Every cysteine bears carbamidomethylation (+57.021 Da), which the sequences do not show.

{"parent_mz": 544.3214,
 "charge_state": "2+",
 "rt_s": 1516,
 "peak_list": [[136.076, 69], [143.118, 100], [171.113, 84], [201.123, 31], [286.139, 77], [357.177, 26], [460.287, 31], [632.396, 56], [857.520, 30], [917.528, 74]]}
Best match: GLDAAITSIVK
Estimated confidence: 90%
Modified residues: none
Precursor error: -0.2 ppm
Explained intensity: 68%
Bond coverage: 3 of 10
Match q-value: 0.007
Measured neutral mass: 1086.628 Da
Peak identities:
143.118	a2
171.113	b2
286.139	b3
917.528	y9
201.123	int SI
357.177	b4

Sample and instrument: Metaproteomic analysis of biological traces recovered from historical garments to identify proteins from humans, microbes and other organisms. Thirteen textile samples were analysed. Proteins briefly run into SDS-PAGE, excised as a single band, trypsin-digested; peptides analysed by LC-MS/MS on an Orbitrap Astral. Experimental condition: material: biological traces on historical clothing; extract: SDS-PAGE single band, trypsin digest. The protease used was trypsin. The measurements were made on Orbitrap Astral.